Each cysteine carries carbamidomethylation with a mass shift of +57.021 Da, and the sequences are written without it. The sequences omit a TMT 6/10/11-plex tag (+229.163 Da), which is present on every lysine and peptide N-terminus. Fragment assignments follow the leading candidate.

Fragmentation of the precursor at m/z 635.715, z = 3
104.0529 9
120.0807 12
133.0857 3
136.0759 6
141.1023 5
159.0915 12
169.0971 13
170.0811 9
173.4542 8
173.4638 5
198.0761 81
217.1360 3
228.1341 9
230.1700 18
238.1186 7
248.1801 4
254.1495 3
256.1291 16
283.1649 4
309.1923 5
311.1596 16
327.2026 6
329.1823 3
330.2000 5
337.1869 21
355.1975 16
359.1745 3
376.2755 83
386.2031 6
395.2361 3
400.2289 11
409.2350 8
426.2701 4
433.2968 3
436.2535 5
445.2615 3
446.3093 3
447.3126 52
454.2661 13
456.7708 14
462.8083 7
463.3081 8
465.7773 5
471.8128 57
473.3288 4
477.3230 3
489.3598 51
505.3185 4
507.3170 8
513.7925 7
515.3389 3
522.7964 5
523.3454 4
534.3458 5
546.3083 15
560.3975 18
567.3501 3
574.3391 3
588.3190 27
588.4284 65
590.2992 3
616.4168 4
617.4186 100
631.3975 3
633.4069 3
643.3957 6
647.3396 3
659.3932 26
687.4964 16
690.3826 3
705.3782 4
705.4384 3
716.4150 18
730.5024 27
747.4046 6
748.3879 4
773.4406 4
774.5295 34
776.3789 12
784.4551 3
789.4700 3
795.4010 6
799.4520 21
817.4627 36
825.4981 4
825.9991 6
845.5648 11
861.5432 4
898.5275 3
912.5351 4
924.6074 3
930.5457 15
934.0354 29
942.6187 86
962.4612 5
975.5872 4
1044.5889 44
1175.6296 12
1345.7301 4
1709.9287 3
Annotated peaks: [(104.0529, "imm M"), (230.1700, "whole tag"), (329.1823, "internal-NTI"), (359.1745, "internal-LNM"), (376.2755, "y1+"), (386.2031, "internal-NTIG"), (445.2615, "b2+"), (447.3126, "y2+"), (546.3083, "b3+"), (560.3975, "y3+"), (617.4186, "y4+"), (631.3975, "a4+"), (659.3932, "b4+"), (716.4150, "b5+"), (730.5024, "y5+"), (789.4700, "a6+"), (799.4520, "b6-H2O+"), (817.4627, "b6+"), (861.5432, "y6+"), (912.5351, "b7-H2O+"), (930.5457, "b7+"), (975.5872, "y7+"), (1044.5889, "b8+"), (1175.6296, "b9+"), (1345.7301, "b11+")]
Proposed peptides:
1. TNTIGTLNMLGLAK: 0.99
PTMs: only the fixed ones
Monoisotopic mass: 1904.1171 Da
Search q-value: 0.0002
Protein: UDP-glucuronic acid decarboxylase 1 (UXS1, Q8NBZ7)
Location: 178-191
Organism: Homo sapiens
Measured neutral mass: 1904.123 Da

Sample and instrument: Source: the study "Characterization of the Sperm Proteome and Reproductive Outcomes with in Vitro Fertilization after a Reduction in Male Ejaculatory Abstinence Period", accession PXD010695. Origin (species): Homo sapiens. Sample conditions: material: sperm from semen; clinical group: normal. The protease here was trypsin. Instrument: Orbitrap Fusion; fragmentation: HCD.